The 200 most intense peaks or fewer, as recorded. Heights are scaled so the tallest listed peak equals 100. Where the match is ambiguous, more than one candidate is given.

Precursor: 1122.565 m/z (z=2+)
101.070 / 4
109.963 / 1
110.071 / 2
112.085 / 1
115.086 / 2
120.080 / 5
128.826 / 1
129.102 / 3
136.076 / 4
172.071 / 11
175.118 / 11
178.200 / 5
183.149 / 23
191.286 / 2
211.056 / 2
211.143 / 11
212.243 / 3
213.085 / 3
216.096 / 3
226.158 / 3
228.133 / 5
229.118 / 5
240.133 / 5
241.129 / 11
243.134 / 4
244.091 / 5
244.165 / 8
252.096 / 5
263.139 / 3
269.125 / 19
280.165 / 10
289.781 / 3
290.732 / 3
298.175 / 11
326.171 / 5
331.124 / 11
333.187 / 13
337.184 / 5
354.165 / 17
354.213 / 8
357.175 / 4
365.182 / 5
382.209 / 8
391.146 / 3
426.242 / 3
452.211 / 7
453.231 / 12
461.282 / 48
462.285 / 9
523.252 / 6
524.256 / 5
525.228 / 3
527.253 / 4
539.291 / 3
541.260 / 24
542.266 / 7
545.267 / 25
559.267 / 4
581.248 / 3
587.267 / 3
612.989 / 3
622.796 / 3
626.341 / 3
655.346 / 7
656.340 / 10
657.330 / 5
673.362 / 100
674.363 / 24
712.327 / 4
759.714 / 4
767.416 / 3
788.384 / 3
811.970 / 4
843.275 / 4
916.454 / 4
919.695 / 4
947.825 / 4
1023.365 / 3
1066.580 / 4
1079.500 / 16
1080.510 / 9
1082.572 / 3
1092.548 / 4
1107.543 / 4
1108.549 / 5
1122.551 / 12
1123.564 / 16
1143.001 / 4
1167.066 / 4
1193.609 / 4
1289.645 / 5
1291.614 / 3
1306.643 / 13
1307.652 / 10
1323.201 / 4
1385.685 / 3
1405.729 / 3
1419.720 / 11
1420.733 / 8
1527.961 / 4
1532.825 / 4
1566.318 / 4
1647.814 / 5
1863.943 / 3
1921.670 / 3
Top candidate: GNPLSQDILNLYQDPDGTRK (confident)
Calculated monoisotopic mass: 2243.1182 Da | Matched intensity: 62% | Order not shown by the fragments: G1-N2, S5-Q6, N10-L11, P15-D16, G17-K20
Peak annotations:
* 461.282 = y4
* 673.362 = y6
* 788.384 = y7
* 916.454 = y8
* 1079.500 = y9
* 1306.643 = y11
* 1419.720 = y12
* 1532.825 = y13
* 1647.814 = y14
* 172.071 = b2
* 269.125 = b3
* 382.209 = b4
* 712.327 = b7
* 129.102 = y1-H2O
* 655.346 = y6-H2O
* 656.340 = y6-NH3
* 252.096 = b3-NH3
* 365.182 = b4-NH3
* 452.211 = b5-NH3
* 241.129 = a3
* 354.213 = a4
* 183.149 = PL-CO internal
* 211.143 = PL internal
* 213.085 = DP internal
* 216.096 = SQ internal
* 228.133 = LN internal
* 229.118 = DI internal
* 244.091 = QD internal
* 280.165 = PLS-H2O internal
* 298.175 = PLS internal
* 331.124 = SQD internal
* 357.175 = QDI internal
* 527.253 = PDGTR internal
* 541.260 = PLSQD internal
* 101.070 = Q immonium
* 136.076 = Y immonium
* 462.285 = y4 isotope
* 542.266 = PLSQD internal isotope
* 674.363 = y6 isotope
* 1080.510 = y9 isotope
* 1307.652 = y11 isotope
* 1420.733 = y12 isotope

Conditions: Sample details: run type: standard. The fragmentation method was HCD. Sample: chemically synthesised peptides.